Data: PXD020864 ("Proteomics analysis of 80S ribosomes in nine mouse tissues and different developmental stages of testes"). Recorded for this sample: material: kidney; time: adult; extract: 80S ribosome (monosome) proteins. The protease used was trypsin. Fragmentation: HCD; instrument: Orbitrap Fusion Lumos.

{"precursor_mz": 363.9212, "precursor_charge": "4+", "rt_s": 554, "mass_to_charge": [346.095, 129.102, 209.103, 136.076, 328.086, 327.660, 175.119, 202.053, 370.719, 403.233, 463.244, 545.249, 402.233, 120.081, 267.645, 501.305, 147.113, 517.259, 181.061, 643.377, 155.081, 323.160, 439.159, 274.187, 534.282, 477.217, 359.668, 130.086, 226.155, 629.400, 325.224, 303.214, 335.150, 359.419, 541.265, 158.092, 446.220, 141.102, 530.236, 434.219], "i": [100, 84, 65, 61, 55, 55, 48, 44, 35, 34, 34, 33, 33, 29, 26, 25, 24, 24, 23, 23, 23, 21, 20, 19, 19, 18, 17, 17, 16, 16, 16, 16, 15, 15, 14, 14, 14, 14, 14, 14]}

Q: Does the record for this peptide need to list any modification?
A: Modified: yes (carbamidomethylation on C9).

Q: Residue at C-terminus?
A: Lysine (K).

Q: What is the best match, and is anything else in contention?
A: {"QNEFRDEAC(cam)RK": 0.99}

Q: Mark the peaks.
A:
- 120.081: imm. F
- 129.102: y1-H2O
- 130.086: y1-NH3
- 147.113: y1
- 267.645: y4^2+
- 303.214: y2
- 323.160: y5-H2O^2+
- 359.419: parent-H2O^4+
- 359.668: parent-NH3^4+
- 446.220: y3-NH3
- 463.244: y3
- 517.259: y4-NH3
- 534.282: y4
- 541.265: y8^2+

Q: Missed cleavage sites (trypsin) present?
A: 2 missed: after R5 and R10.

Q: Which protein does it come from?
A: Small ribosomal subunit protein mS37 (Chchd1, Q9CQA6), residues 58 to 68 (other genes whose proteins hold it: 1).